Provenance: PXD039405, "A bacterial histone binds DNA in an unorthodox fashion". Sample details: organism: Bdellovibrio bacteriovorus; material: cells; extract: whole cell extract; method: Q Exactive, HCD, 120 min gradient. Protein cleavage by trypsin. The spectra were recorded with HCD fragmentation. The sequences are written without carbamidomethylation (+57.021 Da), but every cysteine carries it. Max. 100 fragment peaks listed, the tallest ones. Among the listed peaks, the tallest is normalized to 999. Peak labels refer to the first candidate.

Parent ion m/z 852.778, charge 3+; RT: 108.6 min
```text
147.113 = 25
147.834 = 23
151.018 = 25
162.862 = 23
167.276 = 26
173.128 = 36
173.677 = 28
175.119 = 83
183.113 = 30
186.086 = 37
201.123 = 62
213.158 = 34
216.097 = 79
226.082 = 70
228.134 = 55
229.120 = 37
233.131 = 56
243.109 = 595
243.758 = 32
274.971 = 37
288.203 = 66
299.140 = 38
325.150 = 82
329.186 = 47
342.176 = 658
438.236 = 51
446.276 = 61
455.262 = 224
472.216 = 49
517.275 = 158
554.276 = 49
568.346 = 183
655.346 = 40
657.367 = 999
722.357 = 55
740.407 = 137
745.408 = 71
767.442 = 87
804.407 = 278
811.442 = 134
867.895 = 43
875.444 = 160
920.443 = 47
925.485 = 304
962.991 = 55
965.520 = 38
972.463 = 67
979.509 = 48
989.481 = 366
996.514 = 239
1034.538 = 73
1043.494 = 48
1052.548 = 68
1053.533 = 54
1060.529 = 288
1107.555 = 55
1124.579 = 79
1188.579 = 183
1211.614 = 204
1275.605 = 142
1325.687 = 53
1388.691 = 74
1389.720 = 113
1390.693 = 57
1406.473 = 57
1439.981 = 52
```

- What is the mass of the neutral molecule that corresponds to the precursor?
  2555.312 Da, which is the difference m/z − 1.00728 multiplied by 3.

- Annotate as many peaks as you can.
  175.12 -> y1 +R, 288.20 -> y2 +L, 446.28 -> y4 +SA, 657.37 -> y6 +PN, 329.19 -> y6^2, 804.41 -> y7 +M(ox), 875.44 -> y8 +A, 989.48 -> y9 +N, 1060.53 -> y10 +A, 1188.58 -> y11 +Q, 1275.61 -> y12 +S, 1388.69 -> y13 +L, 243.11 -> b2 +NQ, 342.18 -> b3 +V, 455.26 -> b4 +L, 568.35 -> b5 +L, 767.44 -> b7 +QA, 740.41 -> y7-CH4SO, 811.44 -> y8-CH4SO, 925.49 -> y9-CH4SO, 972.46 -> y9-NH3, 1043.49 -> y10-NH3, 1124.58 -> y11-CH4SO, 1211.61 -> y12-CH4SO, 226.08 -> b2-NH3, 325.15 -> b3-NH3, 438.24 -> b4-NH3, 965.52 -> b9-NH3, 1052.55 -> b10-NH3, 173.13 -> LS-CO internal, 183.11 -> LS-H2O internal, 186.09 -> AN internal, 201.12 -> LS internal, 213.16 -> VL internal, 216.10 -> NT internal, 228.13 -> QV internal

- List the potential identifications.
  NQVLLQANTSVLSQANAM(ox)PNSALR, very strong, 99%